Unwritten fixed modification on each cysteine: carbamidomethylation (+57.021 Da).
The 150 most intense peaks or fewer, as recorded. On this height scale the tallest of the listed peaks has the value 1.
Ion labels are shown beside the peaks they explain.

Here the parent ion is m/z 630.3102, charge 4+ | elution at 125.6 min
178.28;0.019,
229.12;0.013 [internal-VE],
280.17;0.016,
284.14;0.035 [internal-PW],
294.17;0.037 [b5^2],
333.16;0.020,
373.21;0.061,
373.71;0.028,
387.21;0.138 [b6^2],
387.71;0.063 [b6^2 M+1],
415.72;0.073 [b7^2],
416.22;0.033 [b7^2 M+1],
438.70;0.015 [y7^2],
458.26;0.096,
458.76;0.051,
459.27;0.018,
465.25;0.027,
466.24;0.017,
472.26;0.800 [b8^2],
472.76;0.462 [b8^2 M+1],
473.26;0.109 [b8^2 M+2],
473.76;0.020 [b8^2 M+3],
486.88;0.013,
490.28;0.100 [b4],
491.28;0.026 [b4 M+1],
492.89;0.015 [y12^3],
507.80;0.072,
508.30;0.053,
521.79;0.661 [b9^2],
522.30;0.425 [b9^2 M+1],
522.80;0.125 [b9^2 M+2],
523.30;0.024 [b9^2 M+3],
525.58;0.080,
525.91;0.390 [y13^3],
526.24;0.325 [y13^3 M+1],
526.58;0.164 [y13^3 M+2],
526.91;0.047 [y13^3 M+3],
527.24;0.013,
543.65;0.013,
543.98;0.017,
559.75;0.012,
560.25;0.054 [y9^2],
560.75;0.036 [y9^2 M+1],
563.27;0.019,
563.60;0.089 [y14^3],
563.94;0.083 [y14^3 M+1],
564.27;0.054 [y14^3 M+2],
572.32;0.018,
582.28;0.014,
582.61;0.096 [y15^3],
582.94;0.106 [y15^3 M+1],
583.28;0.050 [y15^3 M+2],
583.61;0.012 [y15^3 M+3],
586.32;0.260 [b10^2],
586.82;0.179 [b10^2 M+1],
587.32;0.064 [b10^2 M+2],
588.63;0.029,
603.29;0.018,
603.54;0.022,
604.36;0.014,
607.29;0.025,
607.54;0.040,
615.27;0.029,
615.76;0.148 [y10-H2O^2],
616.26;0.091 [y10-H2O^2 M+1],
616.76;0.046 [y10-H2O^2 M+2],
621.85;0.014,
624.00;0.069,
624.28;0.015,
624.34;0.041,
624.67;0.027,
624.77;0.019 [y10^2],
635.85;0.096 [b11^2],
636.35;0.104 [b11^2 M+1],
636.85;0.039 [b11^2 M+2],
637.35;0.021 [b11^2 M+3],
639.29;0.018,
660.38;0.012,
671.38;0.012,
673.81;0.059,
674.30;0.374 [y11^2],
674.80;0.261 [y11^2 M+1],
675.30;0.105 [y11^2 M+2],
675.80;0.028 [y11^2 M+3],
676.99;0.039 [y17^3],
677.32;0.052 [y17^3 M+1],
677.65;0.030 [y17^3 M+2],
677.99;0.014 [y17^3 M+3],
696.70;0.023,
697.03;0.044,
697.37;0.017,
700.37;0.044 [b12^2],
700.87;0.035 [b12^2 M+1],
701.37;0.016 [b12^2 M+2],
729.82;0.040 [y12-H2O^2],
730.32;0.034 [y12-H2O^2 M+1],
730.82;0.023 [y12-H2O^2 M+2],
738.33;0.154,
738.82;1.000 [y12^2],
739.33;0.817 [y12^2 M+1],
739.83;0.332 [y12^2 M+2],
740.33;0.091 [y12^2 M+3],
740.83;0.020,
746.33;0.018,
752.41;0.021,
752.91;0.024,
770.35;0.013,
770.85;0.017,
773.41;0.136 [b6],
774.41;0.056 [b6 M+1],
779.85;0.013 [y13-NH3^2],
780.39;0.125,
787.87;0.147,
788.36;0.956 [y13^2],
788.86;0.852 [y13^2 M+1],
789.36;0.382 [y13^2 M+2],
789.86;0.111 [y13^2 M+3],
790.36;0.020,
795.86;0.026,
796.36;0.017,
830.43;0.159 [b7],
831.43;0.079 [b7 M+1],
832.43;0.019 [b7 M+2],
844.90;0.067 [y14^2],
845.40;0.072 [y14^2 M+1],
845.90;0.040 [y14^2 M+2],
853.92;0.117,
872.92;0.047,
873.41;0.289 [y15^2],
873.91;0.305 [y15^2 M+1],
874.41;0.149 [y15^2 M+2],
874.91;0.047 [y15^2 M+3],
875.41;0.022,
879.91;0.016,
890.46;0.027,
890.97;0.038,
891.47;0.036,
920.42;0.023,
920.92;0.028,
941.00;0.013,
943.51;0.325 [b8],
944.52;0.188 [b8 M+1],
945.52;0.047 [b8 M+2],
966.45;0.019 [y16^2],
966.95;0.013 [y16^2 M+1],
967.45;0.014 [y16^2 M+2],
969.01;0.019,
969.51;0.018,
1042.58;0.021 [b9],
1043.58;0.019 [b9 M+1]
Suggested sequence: GRLYPWGIVEVEN[Deamidated]QAHCDFVK
Conf.: medium
Competing matches: GRLYPWGIVEVENQ[Deamidated]AHCDFVK, very low
Same sequence; the site is what is uncertain.

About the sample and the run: The sample analysed here came from Mus musculus. Recorded for this sample: material: hippocampal synaptosomes; treatment: DSSO cross-linking. Protease used: trypsin. Spectra were recorded on LTQ Orbitrap using CID fragmentation.